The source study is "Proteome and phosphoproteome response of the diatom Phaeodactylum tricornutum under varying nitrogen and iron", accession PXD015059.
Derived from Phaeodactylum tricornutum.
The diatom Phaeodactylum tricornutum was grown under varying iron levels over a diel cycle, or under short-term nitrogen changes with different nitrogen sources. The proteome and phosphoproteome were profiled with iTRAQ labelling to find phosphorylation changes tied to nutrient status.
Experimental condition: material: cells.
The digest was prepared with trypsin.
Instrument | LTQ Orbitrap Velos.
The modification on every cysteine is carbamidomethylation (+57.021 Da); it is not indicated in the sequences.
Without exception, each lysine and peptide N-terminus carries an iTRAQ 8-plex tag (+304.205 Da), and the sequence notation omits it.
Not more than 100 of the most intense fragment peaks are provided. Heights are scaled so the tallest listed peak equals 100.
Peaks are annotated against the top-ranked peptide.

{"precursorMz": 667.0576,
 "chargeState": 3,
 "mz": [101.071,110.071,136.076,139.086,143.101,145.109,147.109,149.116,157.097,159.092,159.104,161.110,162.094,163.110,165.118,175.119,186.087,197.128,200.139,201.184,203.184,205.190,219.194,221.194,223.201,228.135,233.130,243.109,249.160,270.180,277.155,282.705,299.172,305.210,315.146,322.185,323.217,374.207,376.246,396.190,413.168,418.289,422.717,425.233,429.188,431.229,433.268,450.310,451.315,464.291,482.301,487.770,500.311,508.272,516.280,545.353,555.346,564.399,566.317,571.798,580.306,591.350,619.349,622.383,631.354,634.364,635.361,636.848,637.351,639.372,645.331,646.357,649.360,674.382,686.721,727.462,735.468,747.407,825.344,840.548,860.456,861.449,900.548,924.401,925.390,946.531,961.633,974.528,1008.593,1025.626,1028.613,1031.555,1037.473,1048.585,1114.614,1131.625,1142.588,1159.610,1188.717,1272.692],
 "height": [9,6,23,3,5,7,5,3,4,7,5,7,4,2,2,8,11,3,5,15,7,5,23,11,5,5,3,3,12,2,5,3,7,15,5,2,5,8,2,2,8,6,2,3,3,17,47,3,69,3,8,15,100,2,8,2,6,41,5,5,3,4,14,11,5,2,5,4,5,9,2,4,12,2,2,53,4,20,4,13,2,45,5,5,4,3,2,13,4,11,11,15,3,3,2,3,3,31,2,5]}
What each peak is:
y1	451.315
y2	564.399
y2++	282.705
y3	727.462
y4	840.548
y6	1025.626
b1	433.268
b2	619.349
b3	747.407
b4	861.449
b5	974.528
b6	1031.555
b7	1159.610
b8	1272.692
y6-NH3	1008.593
b7-NH3	1142.588
a2	591.350
a5	946.531
internal GQ	186.087
internal NI-CO	200.139
internal NI	228.135
internal QN	243.109
internal IY-CO	249.160
internal IY	277.155
internal IGQ	299.172
internal WQ	315.146
internal WQN	429.188
imm. Q	101.071
imm. Y	136.076
imm. W	159.092
tag ion	305.210
Proposed sequence: QWQNIGQIYIK, high
Mods: only the fixed ones; Elemental formula: C79[13C]14H147N23[15N]2O23; Theoretical neutral mass: 1998.1512 Da; Error: -0.1 ppm; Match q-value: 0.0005; Protein: Ribosomal protein (PTTT1_LOCUS25626, A0A8J9X2Z5); Residues: 208-218; Observed mass: 1998.151 Da; Order not fixed by the main ion series: none